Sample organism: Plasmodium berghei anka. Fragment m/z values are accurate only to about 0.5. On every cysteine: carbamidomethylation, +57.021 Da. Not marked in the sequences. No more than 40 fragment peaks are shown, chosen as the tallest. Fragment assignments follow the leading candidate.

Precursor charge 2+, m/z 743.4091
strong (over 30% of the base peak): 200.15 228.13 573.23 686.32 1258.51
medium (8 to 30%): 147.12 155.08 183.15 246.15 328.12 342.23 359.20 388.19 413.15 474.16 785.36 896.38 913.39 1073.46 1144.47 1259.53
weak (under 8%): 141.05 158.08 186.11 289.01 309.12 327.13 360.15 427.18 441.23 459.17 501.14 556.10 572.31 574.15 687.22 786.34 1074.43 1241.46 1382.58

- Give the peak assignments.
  {"y(1)": 147.12, "y(2)": 246.15, "y(3)": 359.20, "y(4)": 474.16, "y(6)": 686.32, "y(7)": 785.36, "y(9)": 1073.46, "y(10)": 1144.47, "y(11)": 1258.51, "b(2)": 228.13, "b(3)": 342.23, "b(4)": 413.15, "y(11)-17": 1241.46, "b(5)-17": 556.10, "a(2)": 200.15, "y(5) or b(5)": 573.23, "b(8)-17 or y(8)-17": 896.38, "b(8) or y(8)": 913.39, "y(6) 13C": 687.22, "y(7) 13C": 786.34, "y(9) 13C": 1074.43, "y(11) 13C": 1259.53}

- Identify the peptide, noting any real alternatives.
  NINACQVIVDIVK
Probability correct: 0.99
Close rivals: -

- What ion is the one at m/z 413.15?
  The annotation at m/z 413.15 is b(4), which stands for the first 4 residues (NINA), charge 1+.

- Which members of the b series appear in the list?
  b2, b3 and b4.

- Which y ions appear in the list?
  y1, y2, y3, y4, y6, y7, y9, y10 and y11.